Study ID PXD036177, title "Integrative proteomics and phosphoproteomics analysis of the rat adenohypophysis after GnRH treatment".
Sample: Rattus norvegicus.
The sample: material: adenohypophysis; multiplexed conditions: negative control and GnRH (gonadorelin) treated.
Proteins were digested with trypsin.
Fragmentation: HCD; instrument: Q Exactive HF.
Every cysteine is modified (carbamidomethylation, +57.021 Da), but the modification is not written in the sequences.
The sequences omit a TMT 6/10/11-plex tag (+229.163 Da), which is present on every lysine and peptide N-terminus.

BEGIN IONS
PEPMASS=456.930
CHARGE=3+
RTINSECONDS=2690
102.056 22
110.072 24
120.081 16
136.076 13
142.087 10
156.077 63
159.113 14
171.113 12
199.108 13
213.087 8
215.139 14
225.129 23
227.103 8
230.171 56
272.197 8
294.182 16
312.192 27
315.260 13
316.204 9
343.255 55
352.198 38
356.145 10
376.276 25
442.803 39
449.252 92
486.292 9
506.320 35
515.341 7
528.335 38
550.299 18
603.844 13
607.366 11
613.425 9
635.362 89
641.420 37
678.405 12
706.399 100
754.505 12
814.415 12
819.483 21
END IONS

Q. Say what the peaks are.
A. y1 at 156.077; y3 at 352.198; y4 at 449.252; y4^2 at 225.129; y5 at 550.299; b1 at 343.255; b2 at 506.320; b3 at 635.362; b4 at 706.399; b5 at 819.483; a1 at 315.260; a3 at 607.366; a4 at 678.405; TP-28 internal at 171.113; TP internal at 199.108; LT internal at 215.139; PPV internal at 294.182; LTP internal at 312.192; Imm-E at 102.056; Imm-H at 110.072; Imm-Y at 136.076; tag ion at 230.171

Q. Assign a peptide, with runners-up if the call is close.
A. {"LYEALTPPVH": "99%"}

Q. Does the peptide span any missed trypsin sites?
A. No missed cleavages.

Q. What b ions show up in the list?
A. b1, b2, b3, b4 and b5.

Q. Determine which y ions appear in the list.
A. y1, y3, y4 and y5.